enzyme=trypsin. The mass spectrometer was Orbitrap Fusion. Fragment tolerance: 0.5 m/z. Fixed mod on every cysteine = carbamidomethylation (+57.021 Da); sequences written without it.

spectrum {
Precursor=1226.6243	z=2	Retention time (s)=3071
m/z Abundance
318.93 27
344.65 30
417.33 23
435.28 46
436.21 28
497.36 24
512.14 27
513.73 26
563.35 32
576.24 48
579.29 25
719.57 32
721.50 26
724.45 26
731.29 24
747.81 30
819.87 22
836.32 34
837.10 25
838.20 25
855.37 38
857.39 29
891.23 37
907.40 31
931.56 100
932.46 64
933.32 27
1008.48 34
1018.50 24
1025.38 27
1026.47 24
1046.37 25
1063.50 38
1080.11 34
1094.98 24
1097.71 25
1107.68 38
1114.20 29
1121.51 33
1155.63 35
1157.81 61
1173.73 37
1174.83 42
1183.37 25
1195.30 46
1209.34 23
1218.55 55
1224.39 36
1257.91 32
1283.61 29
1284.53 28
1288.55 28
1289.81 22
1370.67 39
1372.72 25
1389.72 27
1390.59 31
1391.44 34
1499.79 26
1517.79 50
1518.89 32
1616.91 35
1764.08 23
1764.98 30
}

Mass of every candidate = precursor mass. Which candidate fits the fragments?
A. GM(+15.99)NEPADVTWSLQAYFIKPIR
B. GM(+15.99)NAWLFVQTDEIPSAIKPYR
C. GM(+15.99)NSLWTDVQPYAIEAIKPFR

B, GM(+15.99)NAWLFVQTDEIPSAIKPYR. Ion matches (b and y): 4 for A, 14 for B and 2 for C.

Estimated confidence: 99%
Identified fragments: y3 +PYR (435.28), y4 +K (563.35), y8 (931.56), y10 +EI (1173.73), y12 +TD (1389.72), y13 +Q (1517.79), y14 +V (1616.91), y15 +F (1764.08), b5 (576.24), b7 +LF (836.32), b9 +VQ (1063.50), y3-H2O (417.33), y12-NH3 (1372.72), y13-H2O (1499.79), b9-NH3 (1046.37), b12-H2O (1390.59), y8 isotope (932.46), y13 isotope (1518.89), y15 isotope (1764.98)